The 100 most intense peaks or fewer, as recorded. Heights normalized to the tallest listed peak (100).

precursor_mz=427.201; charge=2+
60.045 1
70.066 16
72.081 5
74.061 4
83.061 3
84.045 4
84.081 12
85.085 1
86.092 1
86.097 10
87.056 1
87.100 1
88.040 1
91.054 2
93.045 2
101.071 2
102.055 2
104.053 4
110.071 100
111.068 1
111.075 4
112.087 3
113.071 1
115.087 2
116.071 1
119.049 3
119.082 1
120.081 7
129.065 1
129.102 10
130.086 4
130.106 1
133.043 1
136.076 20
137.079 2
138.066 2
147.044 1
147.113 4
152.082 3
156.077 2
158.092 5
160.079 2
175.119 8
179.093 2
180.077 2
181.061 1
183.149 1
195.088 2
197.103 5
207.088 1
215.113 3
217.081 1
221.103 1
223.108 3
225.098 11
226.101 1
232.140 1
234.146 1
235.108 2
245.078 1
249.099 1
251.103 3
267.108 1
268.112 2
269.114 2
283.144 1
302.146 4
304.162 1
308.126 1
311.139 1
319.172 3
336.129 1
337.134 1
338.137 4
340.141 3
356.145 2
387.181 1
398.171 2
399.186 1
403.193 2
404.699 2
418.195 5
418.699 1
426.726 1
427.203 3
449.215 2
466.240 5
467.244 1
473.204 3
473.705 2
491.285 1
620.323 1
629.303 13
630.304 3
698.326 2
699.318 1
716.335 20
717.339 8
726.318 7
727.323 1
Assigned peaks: 175.119: y1; 232.140: y2; 319.172: y3; 466.240: y4; 629.303: y5; 716.335: y6; 225.098: b2; 340.141: b6++; 158.092: y1-NH3; 215.113: y2-NH3; 302.146: y3-NH3; 449.215: y4-NH3; 698.326: y6-H2O; 207.088: b2-H2O; 197.103: a2; 418.195: parent-H2O++; 427.203: parent++; 223.108: int(SY-CO); 235.108: int(FS); 251.103: int(SY); 283.144: int(YF-CO); 311.139: int(YF); 398.171: int(SYF); 60.045: imm S; 110.071: imm H; 112.087: imm R-NH3; 120.081: imm F; 136.076: imm Y; 111.075: imm H isotope; 137.079: imm Y isotope; 226.101: b2 isotope; 418.699: parent-H2O++ isotope; 467.244: y4 isotope; 630.304: y5 isotope; 717.339: y6 isotope
Candidates:
1. HSYFSGR | near certain, 99%
Modified residues: none
Share of listed intensity explained: 63%
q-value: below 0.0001
Observed mass: 852.387 Da

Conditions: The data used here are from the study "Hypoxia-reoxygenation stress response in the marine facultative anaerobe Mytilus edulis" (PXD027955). The sample under study is from Mytilus edulis. The sample: material: digestive gland mitochondria; extract: phosphoprotein enrichment; treatment: hypoxia-reoxygenation (10 min anoxia, 15 min reoxygenation). Digestion of the proteins employed trypsin. Spectra were acquired on Q Exactive.